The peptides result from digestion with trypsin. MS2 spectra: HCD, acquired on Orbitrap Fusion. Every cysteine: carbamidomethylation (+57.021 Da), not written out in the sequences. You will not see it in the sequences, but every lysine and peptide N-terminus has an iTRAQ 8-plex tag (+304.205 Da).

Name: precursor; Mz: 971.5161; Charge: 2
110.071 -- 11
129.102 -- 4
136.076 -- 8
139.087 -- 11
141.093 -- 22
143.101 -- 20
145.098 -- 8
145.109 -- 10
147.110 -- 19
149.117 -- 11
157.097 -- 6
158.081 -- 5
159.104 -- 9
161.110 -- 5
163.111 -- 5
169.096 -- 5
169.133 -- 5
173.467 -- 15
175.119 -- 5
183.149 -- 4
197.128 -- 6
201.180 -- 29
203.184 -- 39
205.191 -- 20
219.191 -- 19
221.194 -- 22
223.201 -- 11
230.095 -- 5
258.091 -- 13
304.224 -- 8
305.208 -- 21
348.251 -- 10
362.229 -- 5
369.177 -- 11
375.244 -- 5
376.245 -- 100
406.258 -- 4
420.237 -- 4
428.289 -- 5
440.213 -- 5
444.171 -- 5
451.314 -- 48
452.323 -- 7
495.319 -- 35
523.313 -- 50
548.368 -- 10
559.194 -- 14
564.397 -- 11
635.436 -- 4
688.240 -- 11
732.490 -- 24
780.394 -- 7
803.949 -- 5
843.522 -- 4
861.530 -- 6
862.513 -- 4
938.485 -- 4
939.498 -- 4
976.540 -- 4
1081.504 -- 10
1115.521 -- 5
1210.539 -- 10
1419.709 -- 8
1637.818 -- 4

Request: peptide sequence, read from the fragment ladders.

With m/z 971.5161 and charge 2+, the precursor has a neutral mass of 1941.018 Da.

We read the y series from the C-terminus, starting from water plus a proton (19.018):
y1 451.314: +432.296 = K(+304.21)
y2 564.397: +113.083 = L/I
y3 635.436: +71.039 = A
y4 732.490: +97.054 = P
y5 861.530: +129.040 = E
y 1419.709: +558.179 = an unresolved gap
From the last y ion up to MH+: 522.32 = a gap that fits A + F, after taking off the terminal +304.21 (order open)

b series read N-terminus first; origin at a proton (1.007):
b1 376.245: +375.238 = A with the terminal +304.21
b2 523.313: +147.068 = F
b4 780.394: +257.081 = a gap that fits C(+57.02) + P (order open)
b6 1081.504: +301.110 = a gap that fits D + W (order open)
b7 1210.539: +129.035 = E

So far the sequence reads AF(257.081 Da)(301.110 Da)EPALK, with masses in place of the unread parts. Mass does not tell L from I, so L stands for either.

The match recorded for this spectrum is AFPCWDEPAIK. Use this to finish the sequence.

257.081: PC(+57.02), 257.083 by calculation
301.110: WD, 301.106 by calculation
Peptide mass: 1941.028 Da (calculated).

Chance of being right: 0.99
Peak assignments: 305.21 [whole tag]; 348.25 [a1]; 376.25 [b1]; 451.31 [y1]; 495.32 [a2]; 523.31 [b2]; 559.19 [int(PCWD)]; 564.40 [y2]; 635.44 [y3]; 732.49 [y4]; 780.39 [b4]; 843.52 [y5-H2O]; 861.53 [y5]; 1081.50 [b6]; 1210.54 [b7]; 1419.71 [y9]